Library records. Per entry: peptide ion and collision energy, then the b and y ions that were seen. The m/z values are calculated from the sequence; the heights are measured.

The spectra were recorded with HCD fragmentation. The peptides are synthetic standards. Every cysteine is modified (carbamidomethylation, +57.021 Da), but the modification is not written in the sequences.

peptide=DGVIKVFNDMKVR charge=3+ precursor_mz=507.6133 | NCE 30
568.816=100 y9 2+
625.358=89 y10 2+
267.165=52 y4 2+
272.124=47 b3
402.282=39 y3
504.768=33 y8 2+
909.461=23 y7
762.393=22 y6
533.323=21 y4
274.187=20 y2
455.234=20 y7 2+
648.350=20 y5
1008.530=18 y8
173.056=15 b2
612.372=14 b6
674.892=11 y11 2+
175.119=10 y1
988.510=10 b9
385.208=8 b4
381.700=7 y6 2+
324.679=5 y5 2+
703.403=5 y12 2+
759.440=5 b7
873.483=5 b8
673.860=4 b12 2+
201.645=3 y3 2+

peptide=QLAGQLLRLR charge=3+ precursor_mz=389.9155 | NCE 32
463.798=100 y8 2+
428.280=48 y7 2+
175.119=11 y1
520.340=10 y9 2+
335.740=6 y5 2+
399.769=6 y6 2+
288.203=4 y2
279.198=2 y4 2+
370.208=2 b4
557.388=2 y4
670.472=1 y5

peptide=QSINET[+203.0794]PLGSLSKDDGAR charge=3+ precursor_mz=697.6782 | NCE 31
608.320=100 y12 2+
1215.633=61 y12
303.178=42 y3
216.098=27 b2
837.415=25 b14 2+
1005.496=25 y10
418.204=23 y4
748.358=17 y7
503.252=16 y10 2+
533.231=13 y5
329.182=11 b3
760.384=10 y13 2+
175.119=9 y1
881.926=9 y15 2+
661.326=8 y6
861.442=7 y8
938.468=7 y16 2+
1118.580=6 y11
559.794=5 y11 2+
374.683=3 y7 2+
443.225=3 b4
474.741=3 y9 2+
572.267=3 b5
824.905=3 y14 2+

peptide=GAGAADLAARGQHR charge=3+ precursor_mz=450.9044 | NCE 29
611.824=100 y12 2+
547.794=56 y10 2+
512.276=23 y9 2+
454.762=21 y8 2+
129.066=20 b2
583.313=16 y11 2+
186.087=12 b3
175.119=6 y1
398.220=5 y7 2+
257.124=4 b4
362.702=2 y6 2+

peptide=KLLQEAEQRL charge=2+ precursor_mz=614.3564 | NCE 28
986.527=100 y8
873.442=65 y7
745.384=53 y6
616.341=46 y5
1099.611=46 y9
416.262=42 y3
355.270=29 b3
242.186=26 b2
548.809=26 b9 2+
812.451=19 b7
545.304=15 y4
612.372=12 b5
493.767=7 y8 2+
483.329=6 b4
683.409=6 b6
288.203=5 y2
437.225=3 y7 2+
550.309=3 y9 2+
940.510=3 b8
132.102=1 y1

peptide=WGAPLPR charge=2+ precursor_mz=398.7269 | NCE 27
610.367=100 y6
482.309=96 y4
244.108=31 b2
553.346=28 y5
241.658=18 y4 2+
315.145=11 b3
272.172=10 y2
385.256=5 y3
175.119=2 y1
277.176=2 y5 2+

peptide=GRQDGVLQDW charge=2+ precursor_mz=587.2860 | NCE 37
613.305=100 b6
726.389=68 b7
205.097=67 y1
969.475=59 b9
457.215=56 b4
854.448=50 b8
320.124=49 y2
514.237=30 b5
214.130=11 b2
342.188=6 b3

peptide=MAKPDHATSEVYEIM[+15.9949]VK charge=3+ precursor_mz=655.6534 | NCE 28
798.407=100 y6
534.743=78 b10 2+
817.890=49 y14 2+
584.277=46 b11 2+
635.343=40 y5
426.705=37 b8 2+
897.475=35 y7
376.181=29 b7 2+
506.301=29 y4
1113.550=27 y9
881.938=23 y15 2+
340.663=22 b6 2+
1214.597=22 y10
730.330=21 b13 2+
917.456=21 y16 2+
1068.478=19 b10
203.085=16 b2
393.217=16 y3
470.221=16 b9 2+
680.318=16 b6
1026.518=14 y8
399.707=11 y6 2+
665.808=11 b12 2+
1167.546=10 b11
147.113=9 y1
751.356=9 b7
711.850=7 y12 2+
786.872=7 b14 2+
246.181=6 y2
1285.634=6 y11
852.403=5 b8
860.389=5 b15 2+
331.180=2 b3
543.260=2 b5

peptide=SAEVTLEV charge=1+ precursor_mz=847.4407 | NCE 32
288.119=100 b3
159.076=34 b2
488.235=29 b5
387.187=25 b4
247.129=13 y2
601.319=8 b6
461.261=5 y4
360.213=4 y3
730.362=4 b7

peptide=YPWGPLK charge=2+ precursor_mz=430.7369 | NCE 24
349.205=100 y6 2+
697.403=42 y6
600.350=39 y5
414.271=16 y4
261.123=10 b2
147.113=9 y1
714.361=5 b6
300.679=3 y5 2+
357.250=3 y3
447.203=3 b3
504.224=1 b4

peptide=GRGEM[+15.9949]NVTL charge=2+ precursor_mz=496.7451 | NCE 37
661.272=100 b6
233.150=54 y2
547.229=44 b5
132.102=31 y1
400.194=25 b4
760.341=19 b7
274.118=12 b5 2+
214.130=6 b2
431.198=5 b8 2+
861.388=4 b8
271.151=2 b3
380.674=2 b7 2+

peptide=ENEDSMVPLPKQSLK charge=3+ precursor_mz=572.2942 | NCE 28
455.790=100 y8 2+
910.572=79 y8
505.324=55 y9 2+
614.360=49 y11 2+
671.874=41 y12 2+
700.435=41 y6
736.395=22 y13 2+
570.844=21 y10 2+
350.721=13 y6 2+
244.093=12 b2
147.113=7 y1
407.263=4 y7 2+
793.416=4 y14 2+
813.519=4 y7
1009.640=3 y9
260.197=2 y2
347.229=2 y3
373.135=2 b3
475.287=2 y4
706.235=2 b6
805.303=2 b7
603.382=1 y5